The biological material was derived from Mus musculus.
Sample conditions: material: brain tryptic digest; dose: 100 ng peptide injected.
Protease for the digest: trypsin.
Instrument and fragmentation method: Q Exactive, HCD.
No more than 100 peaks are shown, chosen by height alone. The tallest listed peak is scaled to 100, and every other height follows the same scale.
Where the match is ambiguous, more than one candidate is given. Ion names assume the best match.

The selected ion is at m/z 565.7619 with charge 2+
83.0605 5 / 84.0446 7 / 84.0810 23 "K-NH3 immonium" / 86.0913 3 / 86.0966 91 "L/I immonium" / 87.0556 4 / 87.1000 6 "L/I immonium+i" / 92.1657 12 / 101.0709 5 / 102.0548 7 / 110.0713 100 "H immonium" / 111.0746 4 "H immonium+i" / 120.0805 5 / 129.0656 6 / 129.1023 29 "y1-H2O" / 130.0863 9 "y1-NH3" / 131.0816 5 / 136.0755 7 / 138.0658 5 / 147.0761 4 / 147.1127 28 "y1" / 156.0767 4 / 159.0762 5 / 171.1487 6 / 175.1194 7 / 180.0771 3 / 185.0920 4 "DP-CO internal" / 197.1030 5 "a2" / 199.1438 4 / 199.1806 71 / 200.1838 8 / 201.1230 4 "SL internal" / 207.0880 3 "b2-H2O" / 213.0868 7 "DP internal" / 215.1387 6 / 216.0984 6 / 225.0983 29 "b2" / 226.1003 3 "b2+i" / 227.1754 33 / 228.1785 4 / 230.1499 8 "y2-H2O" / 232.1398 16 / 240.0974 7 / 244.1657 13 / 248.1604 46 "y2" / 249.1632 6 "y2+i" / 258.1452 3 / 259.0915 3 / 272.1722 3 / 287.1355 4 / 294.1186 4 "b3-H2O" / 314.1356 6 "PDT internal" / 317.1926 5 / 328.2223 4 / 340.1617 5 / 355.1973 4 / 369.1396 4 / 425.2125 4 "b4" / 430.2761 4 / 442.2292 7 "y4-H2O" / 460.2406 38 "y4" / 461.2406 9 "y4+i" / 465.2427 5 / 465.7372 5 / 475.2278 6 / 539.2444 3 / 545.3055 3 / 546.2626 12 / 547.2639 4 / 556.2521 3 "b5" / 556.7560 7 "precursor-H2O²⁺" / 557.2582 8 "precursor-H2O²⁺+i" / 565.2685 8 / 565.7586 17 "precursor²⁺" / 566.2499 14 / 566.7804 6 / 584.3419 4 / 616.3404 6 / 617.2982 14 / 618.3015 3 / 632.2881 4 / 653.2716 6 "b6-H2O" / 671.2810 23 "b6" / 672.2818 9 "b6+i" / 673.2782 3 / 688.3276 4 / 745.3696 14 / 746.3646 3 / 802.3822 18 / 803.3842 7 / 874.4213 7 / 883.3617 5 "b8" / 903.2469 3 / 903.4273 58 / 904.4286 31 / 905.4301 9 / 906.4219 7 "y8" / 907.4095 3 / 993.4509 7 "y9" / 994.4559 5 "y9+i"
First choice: HSSLMDPDTK
Probability correct: 99%
Close rivals: none close
Modifications: none
Molecular formula: C46H75N13O18S
Monoisotopic mass: 1129.5074 Da
Precursor error: +1.7 ppm
Share of listed intensity explained: 50%
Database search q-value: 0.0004
Protein's organism: Mus musculus
Observed mass: 1129.509 Da
Specificity: one end was not made by the enzyme